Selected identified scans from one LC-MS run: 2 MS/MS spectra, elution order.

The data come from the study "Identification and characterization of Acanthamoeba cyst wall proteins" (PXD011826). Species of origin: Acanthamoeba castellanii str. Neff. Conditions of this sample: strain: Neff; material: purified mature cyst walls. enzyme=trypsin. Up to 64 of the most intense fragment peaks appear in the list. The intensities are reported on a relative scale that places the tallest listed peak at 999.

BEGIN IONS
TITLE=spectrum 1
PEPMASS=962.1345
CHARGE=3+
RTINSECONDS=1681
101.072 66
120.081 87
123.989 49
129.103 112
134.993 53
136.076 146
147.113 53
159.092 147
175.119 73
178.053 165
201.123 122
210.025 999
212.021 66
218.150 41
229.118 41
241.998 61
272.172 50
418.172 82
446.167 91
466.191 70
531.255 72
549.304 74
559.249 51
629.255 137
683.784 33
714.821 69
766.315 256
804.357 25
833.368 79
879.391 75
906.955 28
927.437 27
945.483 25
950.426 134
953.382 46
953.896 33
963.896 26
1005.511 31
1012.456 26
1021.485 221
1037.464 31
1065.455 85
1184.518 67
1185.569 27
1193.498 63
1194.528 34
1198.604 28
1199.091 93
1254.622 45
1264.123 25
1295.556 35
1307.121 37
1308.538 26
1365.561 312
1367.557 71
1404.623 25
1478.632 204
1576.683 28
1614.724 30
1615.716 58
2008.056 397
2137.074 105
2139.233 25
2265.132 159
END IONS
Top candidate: SGQSEMQEPVAIRPTSETIMYPAYAK
Est. probability: 0.90
Peak assignments: 147.11 [y1 +K], 218.15 [y2 +A], 549.30 [y5 +PAY], 2008.06 [y18], 2137.07 [y19 +E], 2265.13 [y20 +Q], 1198.60 [y21++ +M], 1021.49 [b19++], 129.10 [y1-H2O], 201.12 [y2-NH3], 1254.62 [y22-NH3++], 101.07 [Imm-Q], 136.08 [Imm-Y]

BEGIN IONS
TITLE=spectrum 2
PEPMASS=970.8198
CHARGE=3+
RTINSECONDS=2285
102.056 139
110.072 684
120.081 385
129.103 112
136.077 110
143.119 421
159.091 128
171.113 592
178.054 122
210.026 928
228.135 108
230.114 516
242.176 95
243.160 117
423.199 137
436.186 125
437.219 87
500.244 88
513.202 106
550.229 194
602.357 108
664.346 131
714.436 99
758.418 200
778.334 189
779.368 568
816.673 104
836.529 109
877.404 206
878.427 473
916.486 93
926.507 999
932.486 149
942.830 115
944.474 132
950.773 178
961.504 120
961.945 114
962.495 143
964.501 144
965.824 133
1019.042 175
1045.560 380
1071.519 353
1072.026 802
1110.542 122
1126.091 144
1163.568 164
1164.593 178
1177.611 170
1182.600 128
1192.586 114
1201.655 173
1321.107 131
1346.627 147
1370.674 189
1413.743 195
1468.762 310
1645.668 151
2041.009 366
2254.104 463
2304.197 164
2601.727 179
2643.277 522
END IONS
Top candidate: AVVGEEALTSEDQLYLEFLDKFEHK
Est. probability: 0.85
Peak assignments: 916.49 [y7], 1192.59 [y9 +EF], 1468.76 [y11 +YL], 2041.01 [y16], 1071.52 [y17++ +T], 1163.57 [y19++ +AL], 1370.67 [y23++], 171.11 [b2 +AV], 129.10 [y1-H2O], 1045.56 [y8-H2O], 143.12 [a2], 102.06 [Imm-E], 110.07 [Imm-H], 120.08 [Imm-F], 136.08 [Imm-Y], 1072.03 [y17++ M+1]